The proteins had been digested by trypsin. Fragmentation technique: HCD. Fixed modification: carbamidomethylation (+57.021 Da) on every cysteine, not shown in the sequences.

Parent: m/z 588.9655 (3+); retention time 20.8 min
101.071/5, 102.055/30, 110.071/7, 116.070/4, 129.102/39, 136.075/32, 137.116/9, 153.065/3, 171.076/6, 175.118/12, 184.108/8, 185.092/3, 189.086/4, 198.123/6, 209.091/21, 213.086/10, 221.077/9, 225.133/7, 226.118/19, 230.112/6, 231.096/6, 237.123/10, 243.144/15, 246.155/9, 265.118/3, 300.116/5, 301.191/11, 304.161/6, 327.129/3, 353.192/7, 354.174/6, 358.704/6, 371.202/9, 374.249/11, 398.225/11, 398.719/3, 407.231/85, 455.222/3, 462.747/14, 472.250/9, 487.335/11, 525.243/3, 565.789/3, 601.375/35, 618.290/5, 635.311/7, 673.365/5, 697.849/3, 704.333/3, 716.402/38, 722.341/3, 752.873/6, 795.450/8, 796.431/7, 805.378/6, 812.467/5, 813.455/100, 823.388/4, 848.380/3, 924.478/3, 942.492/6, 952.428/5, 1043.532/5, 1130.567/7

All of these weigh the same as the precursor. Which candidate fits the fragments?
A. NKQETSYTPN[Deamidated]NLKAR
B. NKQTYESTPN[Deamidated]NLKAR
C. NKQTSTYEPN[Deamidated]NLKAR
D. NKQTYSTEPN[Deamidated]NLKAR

The answer is D.

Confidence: 0.98
Assignments: 101.07 = immonium Q | 102.06 = immonium E | 136.08 = immonium Y | 171.08 = int(ST-H2O) | 175.12 = y1 | 185.09 = int(PN[Deamidated]-CO) | 189.09 = int(ST) | 213.09 = int(PN[Deamidated]) | 225.13 = b2-H2O | 226.12 = b2-NH3 | 230.11 = int(QT) | 231.10 = int(TE) | 237.12 = int(TY-CO) | 243.14 = b2 | 246.16 = y2 | 265.12 = int(TY) | 301.19 = y5^2 | 327.13 = int(PN[Deamidated]N) | 353.19 = b3-H2O | 354.17 = b3-NH3 | 358.70 = y6^2 | 371.20 = b3 | 374.25 = y3 | 398.72 = y7-NH3^2 | 407.23 = y7^2 | 455.22 = b4-NH3 | 462.75 = y8-H2O^2 | 472.25 = b4 | 487.34 = y4 | 525.24 = b9^2 | 565.79 = y10^2 | 601.38 = y5 | 618.29 = b5-NH3 | 635.31 = b5 | 697.85 = y12^2 | 704.33 = b6-H2O | 716.40 = y6 | 722.34 = b6 | 752.87 = y13-H2O^2 | 796.43 = y7-NH3 | 805.38 = b7-H2O | 813.46 = y7 | 823.39 = b7 | 924.48 = y8-H2O | 942.49 = y8 | 952.43 = b8 | 1130.57 = y10